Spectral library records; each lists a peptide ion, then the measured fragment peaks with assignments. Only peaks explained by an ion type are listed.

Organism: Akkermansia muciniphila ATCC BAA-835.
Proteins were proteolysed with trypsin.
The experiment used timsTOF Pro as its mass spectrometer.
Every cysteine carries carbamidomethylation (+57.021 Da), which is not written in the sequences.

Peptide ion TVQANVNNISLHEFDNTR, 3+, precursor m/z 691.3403
329.183 19 b3
390.205 2 y3
400.217 7 b4
459.706 2 y7++
460.206 2 y7++ M+1
652.297 5 y5
657.658 5 y17+++
673.324 4 y11++
779.887 5 y13++
781.343 7 y6
863.898 2 y15-NH3++
918.392 2 y7
927.443 10 y16-H2O++
1118.518 10 y9
1231.606 4 y10
1459.688 17 y12
1672.794 17 y14
1743.833 40 y15
1853.877 31 y16-H2O
1871.895 100 y16
1970.967 6 y17
2072.010 47 precursor
Chance of being right: 99%